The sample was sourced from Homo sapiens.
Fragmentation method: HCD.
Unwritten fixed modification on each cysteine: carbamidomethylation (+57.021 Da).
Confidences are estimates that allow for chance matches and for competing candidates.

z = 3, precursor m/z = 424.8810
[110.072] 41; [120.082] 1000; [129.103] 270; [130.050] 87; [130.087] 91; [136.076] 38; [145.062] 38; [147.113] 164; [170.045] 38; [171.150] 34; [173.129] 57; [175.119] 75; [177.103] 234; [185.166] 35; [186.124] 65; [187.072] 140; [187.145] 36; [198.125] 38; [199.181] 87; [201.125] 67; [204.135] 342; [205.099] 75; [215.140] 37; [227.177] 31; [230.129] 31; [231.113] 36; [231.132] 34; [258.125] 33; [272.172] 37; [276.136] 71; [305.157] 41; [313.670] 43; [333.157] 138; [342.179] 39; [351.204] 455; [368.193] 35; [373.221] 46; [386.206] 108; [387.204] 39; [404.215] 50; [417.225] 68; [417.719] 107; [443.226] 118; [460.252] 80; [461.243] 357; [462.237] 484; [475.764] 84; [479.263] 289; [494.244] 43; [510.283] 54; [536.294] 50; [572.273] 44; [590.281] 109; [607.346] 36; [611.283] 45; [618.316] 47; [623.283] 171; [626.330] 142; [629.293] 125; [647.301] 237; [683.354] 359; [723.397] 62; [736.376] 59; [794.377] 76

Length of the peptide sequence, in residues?
It has 12 residues.

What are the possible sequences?
KSTSGEGFQFGK (prob. 0.99)

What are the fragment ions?
120.082 (imm(F)) | 129.103 (y1-H2O) | 130.087 (y1-NH3) | 145.062 (int SG) | 147.113 (y1) | 177.103 (int GF-CO) | 186.124 (y2-H2O) | 187.072 (int GE) | 198.125 (b2-H2O) | 204.135 (y2) | 205.099 (int GF) | 276.136 (int FQ) | 305.157 (y5-NH3++) | 313.670 (y5++) | 333.157 (int GFQ) | 342.179 (y6++) | 351.204 (y3) | 386.206 (b4-H2O) | 404.215 (b4) | 443.226 (b5-H2O) | 462.237 (y4-NH3) | 479.263 (y4) | 572.273 (b6-H2O) | 590.281 (b6) | 626.330 (y5) | 629.293 (b7-H2O) | 647.301 (b7) | 683.354 (y6) | 794.377 (b8)